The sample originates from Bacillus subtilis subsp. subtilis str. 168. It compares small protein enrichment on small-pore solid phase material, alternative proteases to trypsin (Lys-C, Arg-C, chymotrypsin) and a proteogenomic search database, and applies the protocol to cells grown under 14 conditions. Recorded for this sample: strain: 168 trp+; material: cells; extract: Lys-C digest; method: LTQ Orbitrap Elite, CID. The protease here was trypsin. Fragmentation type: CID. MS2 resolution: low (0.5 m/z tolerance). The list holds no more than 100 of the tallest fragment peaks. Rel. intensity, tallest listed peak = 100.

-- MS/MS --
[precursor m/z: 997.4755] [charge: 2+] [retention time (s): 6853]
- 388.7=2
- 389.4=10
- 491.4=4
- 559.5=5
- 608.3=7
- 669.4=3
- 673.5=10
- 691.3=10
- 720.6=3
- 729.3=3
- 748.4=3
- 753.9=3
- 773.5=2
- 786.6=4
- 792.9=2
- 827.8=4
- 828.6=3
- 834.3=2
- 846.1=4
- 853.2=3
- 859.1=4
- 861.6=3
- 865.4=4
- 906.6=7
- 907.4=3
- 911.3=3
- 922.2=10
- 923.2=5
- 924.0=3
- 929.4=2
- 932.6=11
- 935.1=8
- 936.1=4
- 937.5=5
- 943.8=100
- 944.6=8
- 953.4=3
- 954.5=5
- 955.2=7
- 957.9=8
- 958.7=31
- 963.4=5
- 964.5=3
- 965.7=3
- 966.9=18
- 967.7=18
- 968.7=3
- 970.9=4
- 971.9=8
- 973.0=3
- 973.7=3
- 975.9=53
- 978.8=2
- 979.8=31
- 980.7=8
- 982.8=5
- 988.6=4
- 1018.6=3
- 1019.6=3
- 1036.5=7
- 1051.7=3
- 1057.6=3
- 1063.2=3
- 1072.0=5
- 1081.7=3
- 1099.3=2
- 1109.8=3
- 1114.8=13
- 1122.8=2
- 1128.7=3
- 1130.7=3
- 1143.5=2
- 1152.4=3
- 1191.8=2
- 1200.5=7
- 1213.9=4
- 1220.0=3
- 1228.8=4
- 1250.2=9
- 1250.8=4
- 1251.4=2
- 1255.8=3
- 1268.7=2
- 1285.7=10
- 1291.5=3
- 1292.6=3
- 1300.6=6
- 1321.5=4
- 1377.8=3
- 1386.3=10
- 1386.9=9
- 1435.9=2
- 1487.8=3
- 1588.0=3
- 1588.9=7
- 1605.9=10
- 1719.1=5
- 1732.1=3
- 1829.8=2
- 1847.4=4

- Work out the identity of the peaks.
  - 389.4: y3+
- 559.5: y5+
- 673.5: y6+
- 786.6: y7+
- 958.7: y9+
- 1057.6: y10+
- 1114.8: y11+
- 1228.8: y12+
- 1285.7: y13+
- 1386.9: y14+
- 1487.8: y15+
- 932.6: y18++
- 608.3: b5+
- 937.5: b9+
- 1036.5: b10+
- 1435.9: b14+
- 1605.9: b16+
- 1719.1: b17+
- 1268.7: y13-NH3+
- 691.3: b6-H2O+
- 748.4: b7-H2O+
- 1018.6: b10-H2O+
- 1019.6: b10-NH3+
- 1588.9: b16-NH3+

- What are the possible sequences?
  [Carbamyl]-SFNDTTGNGVGDLNGIIEK (probable, 85%); alternatively something unlisted (unlikely, 15%)

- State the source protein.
  Trehalose-6-phosphate hydrolase (treA, P39795), residues 21 to 39.